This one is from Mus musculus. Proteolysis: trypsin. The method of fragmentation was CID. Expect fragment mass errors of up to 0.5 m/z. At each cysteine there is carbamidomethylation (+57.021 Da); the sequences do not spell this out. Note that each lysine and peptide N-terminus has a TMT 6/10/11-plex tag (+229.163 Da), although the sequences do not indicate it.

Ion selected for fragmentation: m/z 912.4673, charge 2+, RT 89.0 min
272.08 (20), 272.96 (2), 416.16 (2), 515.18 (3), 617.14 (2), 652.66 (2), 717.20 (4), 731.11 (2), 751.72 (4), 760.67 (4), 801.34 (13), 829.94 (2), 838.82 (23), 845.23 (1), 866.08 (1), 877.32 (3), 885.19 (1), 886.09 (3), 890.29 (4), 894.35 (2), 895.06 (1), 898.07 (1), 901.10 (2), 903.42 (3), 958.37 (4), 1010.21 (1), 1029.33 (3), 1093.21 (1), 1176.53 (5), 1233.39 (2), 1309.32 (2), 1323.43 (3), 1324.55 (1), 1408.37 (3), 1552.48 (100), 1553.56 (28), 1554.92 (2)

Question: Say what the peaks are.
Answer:
272.08 → y_2 +PR
1309.32 → y_12
1408.37 → y_13 +V
515.18 → b_2 +WV
731.11 → b_4 +SE
845.23 → b_5 +N
958.37 → b_6 +I
1029.33 → b_7 +A
1176.53 → b_8 +F
1323.43 → b_9 +F
1552.48 → b_12 +GGD
903.42 → prec-H2O^2+
1324.55 → b_9 iso1
1553.56 → b_12 iso1

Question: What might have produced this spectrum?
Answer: WVSENIAFFGGDPR, 0.99

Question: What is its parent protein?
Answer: Neuroligin-3 (Nlgn3, Q8BYM5), residues 244 to 257 (shared; other genes: 1).

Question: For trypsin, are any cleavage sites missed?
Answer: No missed sites.